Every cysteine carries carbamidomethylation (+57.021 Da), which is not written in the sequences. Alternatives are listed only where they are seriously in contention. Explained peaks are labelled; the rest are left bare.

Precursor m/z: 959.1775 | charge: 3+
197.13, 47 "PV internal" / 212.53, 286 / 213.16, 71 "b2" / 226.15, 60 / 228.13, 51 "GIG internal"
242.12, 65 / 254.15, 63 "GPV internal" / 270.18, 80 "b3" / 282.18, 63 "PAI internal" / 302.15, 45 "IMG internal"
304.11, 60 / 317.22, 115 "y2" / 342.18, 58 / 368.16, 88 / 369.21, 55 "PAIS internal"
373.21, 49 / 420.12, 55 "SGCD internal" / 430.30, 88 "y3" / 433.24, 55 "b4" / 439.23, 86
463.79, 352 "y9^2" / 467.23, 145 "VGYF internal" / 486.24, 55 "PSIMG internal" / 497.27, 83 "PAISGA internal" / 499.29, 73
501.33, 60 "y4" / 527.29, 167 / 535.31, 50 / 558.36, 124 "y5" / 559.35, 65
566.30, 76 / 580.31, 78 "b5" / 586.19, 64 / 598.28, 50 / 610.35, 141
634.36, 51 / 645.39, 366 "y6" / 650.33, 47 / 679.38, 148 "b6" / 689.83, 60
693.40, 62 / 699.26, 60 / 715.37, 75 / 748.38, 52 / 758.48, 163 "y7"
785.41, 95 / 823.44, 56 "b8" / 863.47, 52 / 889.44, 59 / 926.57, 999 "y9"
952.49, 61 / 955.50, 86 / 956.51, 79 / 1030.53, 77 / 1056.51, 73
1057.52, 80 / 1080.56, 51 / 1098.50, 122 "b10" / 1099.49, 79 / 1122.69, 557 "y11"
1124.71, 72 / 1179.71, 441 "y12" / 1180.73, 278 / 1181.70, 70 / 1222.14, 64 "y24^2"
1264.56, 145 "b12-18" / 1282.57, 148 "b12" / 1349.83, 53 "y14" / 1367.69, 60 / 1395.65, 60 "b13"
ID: IVGYFVSGCDPSIMGIGPVPAISGALK[+42.0106]K
Confidence: 95%
Calculated monoisotopic mass: 2874.5024 Da | Error: +2.9 ppm | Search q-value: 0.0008 | Order not shown by the fragments: I1-V2, S7-G8, C9-D10, P11-S12, G15-I16, P18-V19, P20-A21, K27-K28

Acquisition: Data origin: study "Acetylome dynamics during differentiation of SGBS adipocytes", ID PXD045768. Biological source: Homo sapiens. Recorded for this sample: strain: SGBS; material: differentiating adipocytes (cells); treatment: adipogenic differentiation; extract: acetyl-lysine immunoaffinity enriched peptides. The protease used was trypsin. The instrument in this experiment was Q Exactive HF.